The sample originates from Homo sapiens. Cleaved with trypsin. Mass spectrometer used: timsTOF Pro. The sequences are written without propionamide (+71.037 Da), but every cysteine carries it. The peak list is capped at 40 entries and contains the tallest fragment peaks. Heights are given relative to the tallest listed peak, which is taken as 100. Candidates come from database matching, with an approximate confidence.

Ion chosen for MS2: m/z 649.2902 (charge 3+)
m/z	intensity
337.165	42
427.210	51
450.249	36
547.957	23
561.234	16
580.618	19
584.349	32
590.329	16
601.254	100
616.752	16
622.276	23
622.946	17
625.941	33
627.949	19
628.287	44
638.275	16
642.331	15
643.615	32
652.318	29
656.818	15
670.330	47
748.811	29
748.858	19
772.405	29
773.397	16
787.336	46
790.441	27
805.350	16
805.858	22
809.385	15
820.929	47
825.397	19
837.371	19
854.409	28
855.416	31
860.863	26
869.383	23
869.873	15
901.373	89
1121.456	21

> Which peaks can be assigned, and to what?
{"y3 +HDR": 427.210, "y4 +C": 601.254, "y5 +W": 787.336, "y6 +N": 901.373, "y8 +GY": 1121.456, "y8^2": 561.234, "y11^2 +VM(ox)E": 748.811, "y12^2 +L": 805.350, "y13^2 +Q": 869.383, "b3 +AHQ": 337.165, "b4 +L": 450.249, "b7 +VM(ox)E": 825.397, "y9-18^2": 616.752, "y13-17^2": 860.863, "prec-17^3": 643.615, "y12^2 13C": 805.858}

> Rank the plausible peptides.
AHQLVM(ox)EGYNWCHDR
Estimated confidence: 99%
Other possibilities: n/a

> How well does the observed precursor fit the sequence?
Calculated m/z 649.2859 implies an error of +6.6 ppm.